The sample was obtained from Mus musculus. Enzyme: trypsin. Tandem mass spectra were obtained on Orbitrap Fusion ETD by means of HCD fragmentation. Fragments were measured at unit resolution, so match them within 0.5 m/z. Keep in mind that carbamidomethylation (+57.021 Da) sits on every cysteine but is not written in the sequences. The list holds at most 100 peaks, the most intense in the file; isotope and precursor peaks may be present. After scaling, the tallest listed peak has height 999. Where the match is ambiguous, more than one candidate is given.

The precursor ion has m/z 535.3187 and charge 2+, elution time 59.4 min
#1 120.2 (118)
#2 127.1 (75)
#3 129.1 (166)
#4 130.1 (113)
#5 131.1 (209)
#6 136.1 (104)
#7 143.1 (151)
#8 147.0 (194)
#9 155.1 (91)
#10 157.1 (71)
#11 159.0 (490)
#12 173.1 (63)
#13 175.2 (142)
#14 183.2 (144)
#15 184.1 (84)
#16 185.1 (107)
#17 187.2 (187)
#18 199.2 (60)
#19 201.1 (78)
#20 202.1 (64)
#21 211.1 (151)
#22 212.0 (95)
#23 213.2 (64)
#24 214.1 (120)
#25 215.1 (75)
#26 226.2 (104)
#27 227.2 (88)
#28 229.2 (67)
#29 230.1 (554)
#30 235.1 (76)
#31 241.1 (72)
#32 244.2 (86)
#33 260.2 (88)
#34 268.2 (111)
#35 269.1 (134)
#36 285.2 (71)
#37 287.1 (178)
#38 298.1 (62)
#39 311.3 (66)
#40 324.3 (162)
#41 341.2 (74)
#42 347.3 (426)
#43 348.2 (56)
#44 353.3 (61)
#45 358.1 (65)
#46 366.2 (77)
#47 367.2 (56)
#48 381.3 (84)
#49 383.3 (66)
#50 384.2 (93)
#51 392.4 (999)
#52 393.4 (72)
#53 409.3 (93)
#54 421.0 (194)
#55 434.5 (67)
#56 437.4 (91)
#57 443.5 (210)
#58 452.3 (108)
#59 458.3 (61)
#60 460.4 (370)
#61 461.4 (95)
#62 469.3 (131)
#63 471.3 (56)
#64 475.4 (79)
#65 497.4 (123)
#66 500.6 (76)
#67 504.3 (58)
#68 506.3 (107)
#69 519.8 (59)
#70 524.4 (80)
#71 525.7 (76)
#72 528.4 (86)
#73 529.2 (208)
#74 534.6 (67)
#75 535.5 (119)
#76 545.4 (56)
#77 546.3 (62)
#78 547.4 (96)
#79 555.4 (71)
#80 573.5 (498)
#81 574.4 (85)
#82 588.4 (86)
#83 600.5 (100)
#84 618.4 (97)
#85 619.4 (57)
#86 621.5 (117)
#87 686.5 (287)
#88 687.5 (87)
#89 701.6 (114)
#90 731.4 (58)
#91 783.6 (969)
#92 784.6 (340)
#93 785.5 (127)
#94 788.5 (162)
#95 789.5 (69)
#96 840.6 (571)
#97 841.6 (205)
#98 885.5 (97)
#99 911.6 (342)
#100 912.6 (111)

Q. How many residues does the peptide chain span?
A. Peptide length = 10 residues.

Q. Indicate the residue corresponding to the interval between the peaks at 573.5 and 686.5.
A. The residue matching the gap of 113.0 is leucine or isoleucine (L/I), residue mass 113.1.

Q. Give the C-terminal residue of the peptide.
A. Lysine, K.

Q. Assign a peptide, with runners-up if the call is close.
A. [Carbamyl]-DAGPLLISLK 85%

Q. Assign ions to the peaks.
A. 392.4 y7^2, 783.6 y7, 840.6 y8, 230.1 b2, 573.5 y5, 159.0 b1, 347.3 y3, 460.4 y4, 911.6 y9, 784.6 y7 M+1, 686.5 y6, 131.1 a1, 841.6 y8 M+1, 147.0 y1, 421.0 y8^2, 287.1 b3, 269.1 b3-H2O, 912.6 y9 M+1, 461.4 y4 M+1, 384.2 b4, 260.2 y2, 687.5 y6 M+1, 574.4 y5 M+1, 366.2 b4-H2O, 555.4 y5-H2O

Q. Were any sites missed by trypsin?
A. None.

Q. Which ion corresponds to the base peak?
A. It is y7^2 at m/z 392.4: the last 7 residues (PLLISLK), charge 2+.